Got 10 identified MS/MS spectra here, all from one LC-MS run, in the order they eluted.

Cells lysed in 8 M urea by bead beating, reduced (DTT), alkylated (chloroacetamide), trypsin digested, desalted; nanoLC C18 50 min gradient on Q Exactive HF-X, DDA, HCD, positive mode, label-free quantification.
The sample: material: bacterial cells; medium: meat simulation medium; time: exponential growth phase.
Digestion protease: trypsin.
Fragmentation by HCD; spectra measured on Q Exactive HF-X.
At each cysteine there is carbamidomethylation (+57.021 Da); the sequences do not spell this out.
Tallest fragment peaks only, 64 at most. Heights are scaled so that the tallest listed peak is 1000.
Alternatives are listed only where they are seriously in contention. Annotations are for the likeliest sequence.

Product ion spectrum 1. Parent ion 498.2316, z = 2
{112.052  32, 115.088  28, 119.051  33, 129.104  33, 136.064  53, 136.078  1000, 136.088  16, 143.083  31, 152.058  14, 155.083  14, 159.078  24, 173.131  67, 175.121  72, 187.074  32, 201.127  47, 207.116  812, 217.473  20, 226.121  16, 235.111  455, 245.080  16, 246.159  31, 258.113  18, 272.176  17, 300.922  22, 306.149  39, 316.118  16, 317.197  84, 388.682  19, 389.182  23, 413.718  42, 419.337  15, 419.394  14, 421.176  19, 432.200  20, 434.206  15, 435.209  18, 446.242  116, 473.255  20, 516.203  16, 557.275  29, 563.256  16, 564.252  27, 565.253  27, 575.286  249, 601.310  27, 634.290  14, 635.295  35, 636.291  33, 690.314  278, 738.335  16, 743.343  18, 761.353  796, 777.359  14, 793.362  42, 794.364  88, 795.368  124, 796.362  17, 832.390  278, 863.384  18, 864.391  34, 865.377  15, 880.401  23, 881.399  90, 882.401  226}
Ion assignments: 175.121 is y1; 246.159 is y2; 317.197 is y3; 446.242 is y4; 575.286 is y5; 690.314 is y6; 761.353 is y7; 832.390 is y8; 235.111 is b2; 306.149 is b3; 421.176 is b4; 557.275 is y5-H2O; 743.343 is y7-H2O; 207.116 is a2; 115.088 is int AA-CO; 143.083 is int AA; 159.078 is int AD-CO; 187.074 is int AD; 245.080 is int DE; 258.113 is int AAD; 316.118 is int ADE; 136.078 is Y immonium
Top candidate: YAADEEAAR
Conf.: secure
Molecular formula: C41H62N12O17
Protein match: Polyribonucleotide nucleotidyltransferase (pnp, A0A7Z8CYB3)

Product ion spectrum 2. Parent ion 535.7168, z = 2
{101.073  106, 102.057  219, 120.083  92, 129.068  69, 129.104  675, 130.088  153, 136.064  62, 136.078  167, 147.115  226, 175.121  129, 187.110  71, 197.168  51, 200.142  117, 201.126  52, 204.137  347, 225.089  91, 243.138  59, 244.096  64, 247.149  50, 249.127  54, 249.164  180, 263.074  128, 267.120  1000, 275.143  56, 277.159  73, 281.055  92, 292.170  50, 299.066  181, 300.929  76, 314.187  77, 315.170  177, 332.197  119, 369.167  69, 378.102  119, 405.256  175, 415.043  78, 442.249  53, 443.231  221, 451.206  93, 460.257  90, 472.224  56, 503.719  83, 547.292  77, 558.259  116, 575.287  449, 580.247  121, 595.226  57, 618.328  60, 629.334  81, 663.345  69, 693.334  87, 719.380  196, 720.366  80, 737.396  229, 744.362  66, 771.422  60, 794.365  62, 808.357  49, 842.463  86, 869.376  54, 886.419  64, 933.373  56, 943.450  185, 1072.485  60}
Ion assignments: 175.121 is y1; 451.206 is y3; 580.247 is y4; 693.334 is y5; 808.357 is y6; 263.074 is b2; 378.102 is b3; 629.334 is y5-CH4SO; 744.362 is y6-CH4SO; 503.719 is parent-CH4SO(2+); 102.057 is E immonium
Top candidate: M[Oxidation]DDLEEM[Oxidation]R
Conf.: probable
Molecular formula: C40H67N11O19S2

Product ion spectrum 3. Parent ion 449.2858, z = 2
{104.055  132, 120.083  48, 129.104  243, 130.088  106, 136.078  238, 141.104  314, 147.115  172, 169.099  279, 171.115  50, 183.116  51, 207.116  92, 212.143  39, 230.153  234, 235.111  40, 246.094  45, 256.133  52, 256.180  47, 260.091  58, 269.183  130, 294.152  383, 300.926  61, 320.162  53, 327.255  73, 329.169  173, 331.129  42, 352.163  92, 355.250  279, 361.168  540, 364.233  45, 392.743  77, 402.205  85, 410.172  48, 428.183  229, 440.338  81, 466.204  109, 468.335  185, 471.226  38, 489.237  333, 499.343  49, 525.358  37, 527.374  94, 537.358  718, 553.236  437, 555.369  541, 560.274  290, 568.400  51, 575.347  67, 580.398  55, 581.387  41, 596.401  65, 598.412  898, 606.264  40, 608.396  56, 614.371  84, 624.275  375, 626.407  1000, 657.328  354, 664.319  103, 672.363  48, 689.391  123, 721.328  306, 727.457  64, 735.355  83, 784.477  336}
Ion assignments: 147.115 is y1; 499.343 is y4; 614.371 is y5; 727.457 is y6; 364.233 is y6(2+); 784.477 is y7; 392.743 is y7(2+); 171.115 is b2; 129.104 is y1-H2O; 130.088 is y1-NH3
Top candidate: IGIDRPVK
Conf.: probable
Molecular formula: C40H72N12O11
Protein match: Peptidyl-tRNA hydrolase (pth, A0AAW8R8D8)
Likely also present: RVVISAPASGDM[Oxidation]K/3 at m/z 449.58, with 256.180 is b2; 294.152 is y2; 355.250 is b3; 466.204 is y4; 468.335 is b4; 553.236 is y5; 555.369 is b5; 624.275 is y6; 626.407 is b6; 721.328 is y7

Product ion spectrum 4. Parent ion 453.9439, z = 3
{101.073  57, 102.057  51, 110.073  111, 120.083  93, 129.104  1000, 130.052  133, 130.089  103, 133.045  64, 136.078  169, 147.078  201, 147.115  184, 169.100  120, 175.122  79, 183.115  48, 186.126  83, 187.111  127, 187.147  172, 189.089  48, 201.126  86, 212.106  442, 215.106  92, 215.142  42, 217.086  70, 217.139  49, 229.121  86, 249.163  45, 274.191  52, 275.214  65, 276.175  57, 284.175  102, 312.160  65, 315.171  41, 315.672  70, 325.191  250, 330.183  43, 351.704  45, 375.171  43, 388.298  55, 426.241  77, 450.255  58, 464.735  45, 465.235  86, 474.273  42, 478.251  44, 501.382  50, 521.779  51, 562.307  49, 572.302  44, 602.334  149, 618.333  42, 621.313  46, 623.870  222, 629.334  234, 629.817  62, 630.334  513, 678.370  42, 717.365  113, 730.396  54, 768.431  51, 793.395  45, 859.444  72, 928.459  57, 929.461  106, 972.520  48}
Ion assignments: 147.115 is y1; 275.214 is y2; 388.298 is y3; 501.382 is y4; 623.870 is y10(2+); 562.307 is b4; 330.183 is b5(2+); 730.396 is b6; 859.444 is b7; 972.520 is b8; 129.104 is y1-H2O; 130.089 is y1-NH3; 478.251 is b8-NH3(2+); 249.163 is a2; 102.057 is E immonium; 136.078 is Y immonium
Top candidate: IYREPAEIIKK
Conf.: secure
Molecular formula: C63H106N16O17

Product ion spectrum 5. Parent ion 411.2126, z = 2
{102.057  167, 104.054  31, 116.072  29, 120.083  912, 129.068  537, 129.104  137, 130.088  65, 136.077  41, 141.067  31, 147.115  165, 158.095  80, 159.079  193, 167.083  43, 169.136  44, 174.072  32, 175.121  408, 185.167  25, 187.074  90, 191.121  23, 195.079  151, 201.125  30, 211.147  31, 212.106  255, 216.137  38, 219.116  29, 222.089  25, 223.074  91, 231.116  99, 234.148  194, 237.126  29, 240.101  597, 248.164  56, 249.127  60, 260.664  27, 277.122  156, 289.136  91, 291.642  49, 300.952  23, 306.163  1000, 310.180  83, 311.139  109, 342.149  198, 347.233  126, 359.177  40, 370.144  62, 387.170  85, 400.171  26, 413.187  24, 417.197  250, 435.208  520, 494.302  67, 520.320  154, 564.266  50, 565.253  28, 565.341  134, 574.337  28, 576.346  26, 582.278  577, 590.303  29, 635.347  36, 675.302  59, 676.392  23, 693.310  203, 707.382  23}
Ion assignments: 147.115 is y1; 310.180 is y2; 520.320 is y4; 260.664 is y4(2+); 635.347 is y5; 187.074 is b2; 675.302 is b6; 129.104 is y1-H2O; 130.088 is y1-NH3; 159.079 is a2; 136.077 is Y immonium
Top candidate: DADPLYK
Conf.: probable
Molecular formula: C37H56N8O13

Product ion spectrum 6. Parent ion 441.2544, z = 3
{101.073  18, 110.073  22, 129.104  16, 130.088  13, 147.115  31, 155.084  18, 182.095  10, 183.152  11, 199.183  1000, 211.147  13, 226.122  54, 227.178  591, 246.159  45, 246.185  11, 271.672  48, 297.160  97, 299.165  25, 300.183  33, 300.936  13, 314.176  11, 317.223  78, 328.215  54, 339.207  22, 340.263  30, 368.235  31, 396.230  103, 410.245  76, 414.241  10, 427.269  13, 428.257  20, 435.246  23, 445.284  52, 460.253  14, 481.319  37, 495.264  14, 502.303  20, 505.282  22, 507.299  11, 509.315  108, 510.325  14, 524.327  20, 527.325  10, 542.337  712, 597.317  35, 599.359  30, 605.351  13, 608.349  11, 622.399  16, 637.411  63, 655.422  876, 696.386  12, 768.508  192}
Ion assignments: 246.159 is y2; 460.253 is y4; 597.317 is y5; 299.165 is y5(2+); 696.386 is y6; 505.282 is y9(2+); 396.230 is y7-H2O(2+); 182.095 is b2-H2O; 495.264 is b5-H2O; 608.349 is b6-H2O; 101.073 is a1; 435.246 is parent-H2O(3+); 110.073 is H immonium
Top candidate: QAIAELVHVDAR
Conf.: probable
Molecular formula: C57H96N18O18
Protein match: L-lactate dehydrogenase (ldh, A0AAW8RA11)
Likely also present: IILPQAVK/2 at m/z 441.30, with 147.115 is y1; 227.178 is b2; 246.185 is y2; 317.223 is y3; 340.263 is b3; 445.284 is y4; 542.337 is y5; 655.422 is y6; 768.508 is y7

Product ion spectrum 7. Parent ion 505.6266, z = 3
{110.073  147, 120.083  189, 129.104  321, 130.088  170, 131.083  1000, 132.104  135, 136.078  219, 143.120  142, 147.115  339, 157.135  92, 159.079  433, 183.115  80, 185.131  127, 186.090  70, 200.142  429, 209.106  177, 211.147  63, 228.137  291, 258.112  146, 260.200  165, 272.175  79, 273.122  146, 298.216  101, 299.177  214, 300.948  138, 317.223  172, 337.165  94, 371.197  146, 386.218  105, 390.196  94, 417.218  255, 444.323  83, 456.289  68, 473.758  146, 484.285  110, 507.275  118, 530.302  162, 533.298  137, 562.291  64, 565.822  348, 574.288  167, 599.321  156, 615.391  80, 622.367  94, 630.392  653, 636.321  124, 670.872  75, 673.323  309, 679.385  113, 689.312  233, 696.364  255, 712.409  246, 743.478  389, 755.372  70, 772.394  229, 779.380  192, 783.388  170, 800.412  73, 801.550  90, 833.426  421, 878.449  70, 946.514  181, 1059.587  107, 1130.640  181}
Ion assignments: 147.115 is y1; 260.200 is y2; 444.323 is y4; 630.392 is y6; 743.478 is y7; 673.323 is b6; 337.165 is b6(2+); 772.394 is b7; 129.104 is y1-H2O; 130.088 is y1-NH3; 755.372 is b7-NH3; 258.112 is int GEA; 298.216 is int ALL; 371.197 is int IGEA
Top candidate: TKAEDQVIGEALLK
Conf.: probable
Molecular formula: C66H115N17O23
Likely also present: SANIALIHYTDGIK/3 at m/z 505.95, with 159.079 is b2; 273.122 is b3; 317.223 is y3; 533.298 is y5; 696.364 is y6; 833.426 is y7; 946.514 is y8; 1130.640 is y10

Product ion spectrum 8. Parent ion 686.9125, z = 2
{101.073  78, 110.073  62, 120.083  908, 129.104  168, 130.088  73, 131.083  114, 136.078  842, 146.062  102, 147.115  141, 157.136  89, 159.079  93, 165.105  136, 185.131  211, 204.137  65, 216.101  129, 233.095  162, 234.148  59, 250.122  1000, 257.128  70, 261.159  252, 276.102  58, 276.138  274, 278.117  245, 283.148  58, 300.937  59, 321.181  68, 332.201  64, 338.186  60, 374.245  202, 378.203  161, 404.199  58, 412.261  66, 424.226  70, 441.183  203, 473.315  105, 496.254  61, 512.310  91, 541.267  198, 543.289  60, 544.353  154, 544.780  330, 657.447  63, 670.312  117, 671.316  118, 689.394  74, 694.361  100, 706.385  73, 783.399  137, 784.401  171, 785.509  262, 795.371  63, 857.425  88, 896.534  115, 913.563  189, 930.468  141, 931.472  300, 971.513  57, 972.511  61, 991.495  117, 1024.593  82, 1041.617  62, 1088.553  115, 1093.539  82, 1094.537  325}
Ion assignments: 147.115 is y1; 261.159 is y2; 374.245 is y3; 473.315 is y4; 544.353 is y5; 913.563 is y9; 1041.617 is y10; 185.131 is b2; 332.201 is b3; 129.104 is y1-H2O; 130.088 is y1-NH3; 896.534 is y9-NH3; 1024.593 is y10-NH3; 157.136 is a2; 257.128 is int QGA; 404.199 is int FQQ; 101.073 is Q immonium; 120.083 is F immonium
Top candidate: LAFQQGAIAVINK
Conf.: secure
Molecular formula: C63H105N17O17
Protein match: Fatty acid-binding protein DegV (CKN69_04640, A0A7Z8D1B2)
Likely also present: NYYFLEYGSSK/2 at m/z 685.83, with 234.148 is y2; 278.117 is b2; 321.181 is y3; 378.203 is y4; 441.183 is b3; 541.267 is y5; 670.312 is y6; 783.399 is y7; 930.468 is y8; 1093.539 is y9

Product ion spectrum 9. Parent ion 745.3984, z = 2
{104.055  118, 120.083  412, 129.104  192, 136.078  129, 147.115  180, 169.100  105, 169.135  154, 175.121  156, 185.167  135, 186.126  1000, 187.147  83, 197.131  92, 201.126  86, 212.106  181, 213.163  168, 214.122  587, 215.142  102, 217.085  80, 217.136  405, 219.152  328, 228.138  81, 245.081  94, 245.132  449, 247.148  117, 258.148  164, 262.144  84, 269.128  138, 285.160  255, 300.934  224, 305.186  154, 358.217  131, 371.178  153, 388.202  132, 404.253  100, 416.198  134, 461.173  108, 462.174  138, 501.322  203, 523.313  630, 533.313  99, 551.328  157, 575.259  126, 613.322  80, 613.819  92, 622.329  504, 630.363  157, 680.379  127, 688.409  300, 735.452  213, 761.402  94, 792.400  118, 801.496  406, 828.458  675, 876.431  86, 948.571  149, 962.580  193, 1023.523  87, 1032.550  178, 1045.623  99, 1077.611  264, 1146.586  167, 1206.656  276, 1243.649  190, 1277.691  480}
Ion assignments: 147.115 is y1; 262.144 is y2; 828.458 is y7; 1032.550 is y9; 1146.586 is y10; 1243.649 is y11; 622.329 is y11(2+); 247.148 is b2; 129.104 is y1-H2O; 613.322 is y11-H2O(2+); 613.819 is y11-NH3(2+); 219.152 is a2; 269.128 is int PNG; 416.198 is int FPNG; 120.083 is F immonium
Top candidate: VFPNGFPQDLLDK
Conf.: secure
Molecular formula: C70H104N16O20
Protein match: Phosphopentomutase (deoB, A0A4R9CID2)
Likely also present: NVAEDGGIALFVGTK/2 at m/z 745.91, with 214.122 is b2; 285.160 is b3; 305.186 is y3; 404.253 is y4; 551.328 is y5; 735.452 is y7; 962.580 is y10; 1077.611 is y11; 1206.656 is y12; 1277.691 is y13

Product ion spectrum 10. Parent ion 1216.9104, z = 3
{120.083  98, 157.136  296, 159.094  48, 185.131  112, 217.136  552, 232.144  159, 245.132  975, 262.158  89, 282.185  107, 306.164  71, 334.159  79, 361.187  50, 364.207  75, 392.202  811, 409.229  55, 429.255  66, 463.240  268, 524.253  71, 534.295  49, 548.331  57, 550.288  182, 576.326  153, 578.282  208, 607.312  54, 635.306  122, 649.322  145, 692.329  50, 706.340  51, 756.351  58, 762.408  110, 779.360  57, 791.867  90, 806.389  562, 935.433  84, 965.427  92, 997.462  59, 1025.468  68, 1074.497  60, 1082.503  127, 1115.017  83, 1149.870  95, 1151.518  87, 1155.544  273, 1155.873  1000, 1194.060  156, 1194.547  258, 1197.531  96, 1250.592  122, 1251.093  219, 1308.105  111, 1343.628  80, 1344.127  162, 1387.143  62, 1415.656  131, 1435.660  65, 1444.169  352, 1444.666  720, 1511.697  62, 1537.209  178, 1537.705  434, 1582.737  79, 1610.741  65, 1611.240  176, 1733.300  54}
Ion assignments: 232.144 is y2; 361.187 is y3; 524.253 is y4; 806.389 is y7; 935.433 is y8; 1082.503 is y9; 1197.531 is y10; 1511.697 is y13; 756.351 is y13(2+); 1582.737 is y14; 791.867 is y14(2+); 1115.017 is y20(2+); 1250.592 is y23(2+); 1308.105 is y24(2+); 1343.628 is y25(2+); 1387.143 is y26(2+); 1415.656 is y27(2+); 1444.169 is y28(2+); 1537.209 is y29(2+); 1610.741 is y30(2+); 1155.544 is y32(3+); 185.131 is b2; 282.185 is b3; 429.255 is b4; 576.326 is b5; 762.408 is b6; 1435.660 is y28-NH3(2+); 157.136 is a2; 548.331 is a5; 392.202 is int PFF; 578.282 is int PFFW; 635.306 is int PFFWG; 692.329 is int PFFWGG; 120.083 is F immonium; 159.094 is W immonium; 1155.873 is y32(3+)+i; 1251.093 is y23(2+)+i; 1344.127 is y25(2+)+i; 1444.666 is y28(2+)+i; 1537.705 is y29(2+)+i; 1611.240 is y30(2+)+i
Top candidate: AIPFFWGGSADLSASNNTMVAGEKDFEPGQYEGR
Conf.: secure
Molecular formula: C162H234N42O53S
Protein match: Transketolase (tkt, A0AAW8R8E8)